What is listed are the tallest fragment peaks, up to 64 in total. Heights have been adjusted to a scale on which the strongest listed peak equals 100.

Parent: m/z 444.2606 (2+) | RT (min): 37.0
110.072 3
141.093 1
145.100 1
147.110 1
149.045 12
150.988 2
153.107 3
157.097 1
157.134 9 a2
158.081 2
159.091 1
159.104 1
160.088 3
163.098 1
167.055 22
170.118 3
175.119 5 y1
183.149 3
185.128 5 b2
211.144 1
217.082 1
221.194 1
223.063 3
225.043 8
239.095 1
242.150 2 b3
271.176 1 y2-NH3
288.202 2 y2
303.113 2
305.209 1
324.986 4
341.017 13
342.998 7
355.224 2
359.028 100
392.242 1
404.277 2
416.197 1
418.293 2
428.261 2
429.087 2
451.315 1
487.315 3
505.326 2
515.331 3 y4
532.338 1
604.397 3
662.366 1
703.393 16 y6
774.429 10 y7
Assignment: LAGMNLIR
Reliability: high
Modified residues: none
Monoisotopic mass: 886.5059 Da
Intensity explained: 19%
Protein match: Dipeptidase (C7M84_020850, A0A3R7P503)
Protein positions: 418-425
Organism: Penaeus vannamei
Measured neutral mass: 886.507 Da

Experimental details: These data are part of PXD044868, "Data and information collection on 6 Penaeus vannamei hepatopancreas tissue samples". The sample was obtained from Penaeus vannamei. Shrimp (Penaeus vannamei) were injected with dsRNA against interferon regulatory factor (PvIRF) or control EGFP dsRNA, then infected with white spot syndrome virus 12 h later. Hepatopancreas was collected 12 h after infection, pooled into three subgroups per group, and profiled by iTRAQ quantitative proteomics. Proteolysis: trypsin. Measurements were performed with Q Exactive HF as the instrument.